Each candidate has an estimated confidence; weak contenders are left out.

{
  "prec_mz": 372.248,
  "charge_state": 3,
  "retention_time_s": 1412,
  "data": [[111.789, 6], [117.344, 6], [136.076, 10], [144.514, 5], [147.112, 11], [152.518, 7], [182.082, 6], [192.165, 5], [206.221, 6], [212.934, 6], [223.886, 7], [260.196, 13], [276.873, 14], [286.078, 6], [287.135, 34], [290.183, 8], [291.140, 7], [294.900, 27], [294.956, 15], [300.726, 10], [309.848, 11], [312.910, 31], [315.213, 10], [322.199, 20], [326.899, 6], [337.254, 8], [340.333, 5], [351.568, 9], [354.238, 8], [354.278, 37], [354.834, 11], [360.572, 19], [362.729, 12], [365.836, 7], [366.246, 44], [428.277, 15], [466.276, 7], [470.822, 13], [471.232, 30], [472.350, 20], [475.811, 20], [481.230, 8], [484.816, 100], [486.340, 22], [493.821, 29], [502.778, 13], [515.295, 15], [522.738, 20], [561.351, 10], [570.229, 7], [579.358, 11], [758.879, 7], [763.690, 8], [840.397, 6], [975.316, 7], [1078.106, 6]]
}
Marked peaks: y1 = 147.11, y2 = 260.20, y5++ = 300.73, b5++ = 322.20, b6-H2O++ = 362.73, prec-H2O+++ = 366.25, b7++ = 428.28, y4 = 472.35, b8-H2O++ = 475.81, b8++ = 484.82, y8++ = 486.34, b4 = 515.30
Peptide matches:
1. [Acetyl]-TSRKKVLLK (confident)
Modifications: acetylation on the N-terminus
Chemical formula: C50H95N15O13
Bond coverage: 5 of 8
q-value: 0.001
From protein: Ras-related protein Rab-7a (RAB7A, P51149)
Residues: 2-10
Measured neutral mass: 1113.722 Da

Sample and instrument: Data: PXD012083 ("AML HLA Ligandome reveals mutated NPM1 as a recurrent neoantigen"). The biological source of the sample is Homo sapiens. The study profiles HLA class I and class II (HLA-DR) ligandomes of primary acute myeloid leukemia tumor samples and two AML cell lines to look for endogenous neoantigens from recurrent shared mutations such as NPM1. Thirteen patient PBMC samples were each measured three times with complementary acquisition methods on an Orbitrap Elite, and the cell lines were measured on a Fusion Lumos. Recorded for this sample: material: peripheral blood mononuclear cells; clinical group: acute myeloid leukemia; extract: HLA-bound peptides (immunoprecipitation). Which protease was used? None; the peptides were measured undigested. Precursors were fragmented using CID.